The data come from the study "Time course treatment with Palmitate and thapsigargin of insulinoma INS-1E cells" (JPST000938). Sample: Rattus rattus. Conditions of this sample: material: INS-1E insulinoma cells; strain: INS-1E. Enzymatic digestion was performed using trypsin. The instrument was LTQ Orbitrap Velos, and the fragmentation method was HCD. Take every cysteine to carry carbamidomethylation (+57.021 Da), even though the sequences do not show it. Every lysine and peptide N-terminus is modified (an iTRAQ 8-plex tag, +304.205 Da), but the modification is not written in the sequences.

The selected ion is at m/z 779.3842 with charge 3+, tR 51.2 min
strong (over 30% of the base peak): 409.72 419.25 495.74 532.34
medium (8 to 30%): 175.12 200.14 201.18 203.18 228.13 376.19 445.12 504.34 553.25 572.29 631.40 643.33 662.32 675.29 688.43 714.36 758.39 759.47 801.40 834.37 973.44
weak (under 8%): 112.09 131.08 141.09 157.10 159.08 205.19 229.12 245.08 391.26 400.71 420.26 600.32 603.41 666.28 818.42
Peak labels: 112.09 imm. R-17, 131.08 SA-28 internal, 157.10 VG internal, 159.08 SA internal, 175.12 y1, 228.13 VGA internal, 229.12 LD internal, 245.08 DE internal, 376.19 y4, 391.26 a1, 400.71 y9-18^2, 409.72 y9^2, 419.25 b1, 420.26 b1 13C, 495.74 y11^2, 504.34 a2, 532.34 b2, 553.25 y12^2, 572.29 y6-17, 603.41 a3, 631.40 b3, 643.33 y7-17, 666.28 y14-18^2, 675.29 y14^2, 688.43 b4, 714.36 y8-17, 759.47 b5, 801.40 y9-17, 818.42 y9, 973.44 y11-17
Possible peptides:
1. NLVGALDEDDGDSAAGRGSGR: 99%
PTMs: only the fixed ones | Molecular formula: C86[13C]7H154N31[15N]O38 | Calculated monoisotopic mass: 2335.1307 Da | Bond coverage: 11 of 20 | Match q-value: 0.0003 | From protein: Sosondowah ankyrin repeat domain family member C (Sowahc, A0A8I5ZZT6) | Location: 386-406 | Measured neutral mass: 2335.131 Da | Stretches of unproven order: L6-D7, E8-D9, G11-D12, S13-R17, G18-G20